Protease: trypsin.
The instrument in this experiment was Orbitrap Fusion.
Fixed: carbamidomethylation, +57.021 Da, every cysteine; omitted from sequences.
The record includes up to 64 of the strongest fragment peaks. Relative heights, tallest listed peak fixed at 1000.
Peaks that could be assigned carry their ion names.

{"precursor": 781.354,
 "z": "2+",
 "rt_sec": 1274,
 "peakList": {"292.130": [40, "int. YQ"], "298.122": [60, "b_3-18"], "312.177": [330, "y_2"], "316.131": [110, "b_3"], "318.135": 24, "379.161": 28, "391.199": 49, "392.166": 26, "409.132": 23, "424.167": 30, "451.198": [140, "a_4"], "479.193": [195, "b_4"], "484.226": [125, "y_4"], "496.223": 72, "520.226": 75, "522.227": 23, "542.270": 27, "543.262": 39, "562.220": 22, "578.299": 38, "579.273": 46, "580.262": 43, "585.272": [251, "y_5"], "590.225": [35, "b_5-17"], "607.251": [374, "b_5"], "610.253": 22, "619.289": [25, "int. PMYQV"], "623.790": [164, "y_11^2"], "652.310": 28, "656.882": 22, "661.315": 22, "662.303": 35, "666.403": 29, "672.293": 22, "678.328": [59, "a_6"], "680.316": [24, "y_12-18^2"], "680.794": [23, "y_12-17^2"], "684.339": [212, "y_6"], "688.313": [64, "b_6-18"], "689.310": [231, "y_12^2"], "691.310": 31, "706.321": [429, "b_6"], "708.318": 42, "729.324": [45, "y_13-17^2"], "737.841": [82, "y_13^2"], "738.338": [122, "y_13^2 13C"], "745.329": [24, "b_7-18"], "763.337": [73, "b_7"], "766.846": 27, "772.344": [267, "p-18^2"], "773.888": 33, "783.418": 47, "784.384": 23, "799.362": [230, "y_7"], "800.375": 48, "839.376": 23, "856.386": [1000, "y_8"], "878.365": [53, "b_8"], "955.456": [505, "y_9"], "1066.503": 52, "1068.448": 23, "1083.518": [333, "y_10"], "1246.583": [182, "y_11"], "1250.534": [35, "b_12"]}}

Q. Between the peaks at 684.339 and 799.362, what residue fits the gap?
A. The residue mass of aspartate (D) is 115.027, which matches the gap of 115.023.

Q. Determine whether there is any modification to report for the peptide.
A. The answer is no.

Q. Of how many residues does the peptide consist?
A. It contains 14 residues.

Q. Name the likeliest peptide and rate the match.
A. SPMYQVGDVTGDHR
Assignment confidence: very strong

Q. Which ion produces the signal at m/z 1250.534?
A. That's b_12 at m/z 1250.534, in other words the first 12 residues (SPMYQVGDVTGD), charge 1+.